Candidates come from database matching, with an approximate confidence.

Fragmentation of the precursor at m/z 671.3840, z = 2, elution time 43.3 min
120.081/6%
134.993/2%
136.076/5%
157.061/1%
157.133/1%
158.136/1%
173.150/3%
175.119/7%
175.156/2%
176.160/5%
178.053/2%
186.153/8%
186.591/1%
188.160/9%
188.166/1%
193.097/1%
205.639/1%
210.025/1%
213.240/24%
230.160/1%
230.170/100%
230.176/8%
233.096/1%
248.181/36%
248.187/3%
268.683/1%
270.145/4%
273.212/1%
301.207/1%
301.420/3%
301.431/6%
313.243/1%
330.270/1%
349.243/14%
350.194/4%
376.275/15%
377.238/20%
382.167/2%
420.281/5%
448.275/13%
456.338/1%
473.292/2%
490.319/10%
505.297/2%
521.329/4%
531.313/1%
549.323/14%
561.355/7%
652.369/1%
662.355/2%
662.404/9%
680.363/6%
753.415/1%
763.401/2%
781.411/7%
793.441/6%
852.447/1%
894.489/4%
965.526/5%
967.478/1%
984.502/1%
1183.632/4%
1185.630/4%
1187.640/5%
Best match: (tmt)-FATMTANK(tmt)
Confidence: very high
PTMs: a TMT 6/10/11-plex tag on the N-terminus and a TMT 6/10/11-plex tag on K8
Calculated mass: 1340.7528 Da
Precursor mass error: +0.5 ppm
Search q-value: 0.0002
Protein match: E3 SUMO-protein ligase RanBP2 (Ranbp2, Q9ERU9)
Protein positions: 1403-1410
Species: Mus musculus
Stretches of unproven order: none
Interpreted peaks: 230.170: intact tag, 377.238: b1, 376.275: y1, 349.243: a1, 549.323: b3, 448.275: b2, 490.319: y2, 662.404: y4, 561.355: y3, 781.411: b5, 793.441: y5, 120.081: imm F, 680.363: b4, 965.526: y7, 420.281: a2, 894.489: y6, 521.329: a3, 763.401: b5-H2O, 662.355: b4-H2O, 473.292: y2-NH3, 852.447: b6, 652.369: a4, 753.415: a5, 531.313: b3-H2O

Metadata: Organism(s): Mus musculus. The sample: run type: fraction series; material: hippocampus; time: 12 months of age; extract: RIPA-insoluble fraction (8 M urea, 2% SDS); tmt mix: wild type and N40K transgenic; fraction: 30. The protease here was trypsin. Instrument used: Q Exactive HF. Fragmentation used: HCD.